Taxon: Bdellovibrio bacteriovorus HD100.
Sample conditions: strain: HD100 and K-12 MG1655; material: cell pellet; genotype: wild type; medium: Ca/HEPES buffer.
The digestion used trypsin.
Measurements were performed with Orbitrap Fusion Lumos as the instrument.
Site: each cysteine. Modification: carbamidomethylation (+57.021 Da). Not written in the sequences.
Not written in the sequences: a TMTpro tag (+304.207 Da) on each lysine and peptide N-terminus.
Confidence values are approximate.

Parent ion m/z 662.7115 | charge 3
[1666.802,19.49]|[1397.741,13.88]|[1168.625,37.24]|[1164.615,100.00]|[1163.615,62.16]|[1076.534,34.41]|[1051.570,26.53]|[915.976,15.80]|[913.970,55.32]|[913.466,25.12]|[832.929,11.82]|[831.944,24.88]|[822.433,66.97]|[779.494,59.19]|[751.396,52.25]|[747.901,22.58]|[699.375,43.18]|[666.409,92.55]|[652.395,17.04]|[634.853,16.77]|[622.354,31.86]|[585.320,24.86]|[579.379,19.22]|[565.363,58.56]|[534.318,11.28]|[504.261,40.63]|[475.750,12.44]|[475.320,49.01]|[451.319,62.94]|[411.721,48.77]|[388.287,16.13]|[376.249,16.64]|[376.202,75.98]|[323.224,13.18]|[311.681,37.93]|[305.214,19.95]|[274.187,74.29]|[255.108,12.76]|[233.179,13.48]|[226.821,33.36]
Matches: {"AVM[Oxidation]EAQGSILTNK": "confident"}
Chemical formula: C73[13C]14H150N18[15N]4O27S; Monoisotopic mass: 1985.1113 Da; Precursor error: +0.7 ppm; Share of listed intensity explained: 37%; Bonds covered: 9 of 12; Protein match: Serine hydroxymethyltransferase (glyA, Q6MLK1); Precursor neutral mass: 1985.113 Da; Residues whose order the peaks leave open: Q6-I9
Peak identities: 666.409 (y3); 822.433 (b5); 451.319 (y1); 779.494 (y4); 565.363 (y2); 751.396 (b4); 475.320 (b2); 1076.534 (b8-H2O); 622.354 (b3); 305.214 (tag ion); 376.249 (b1)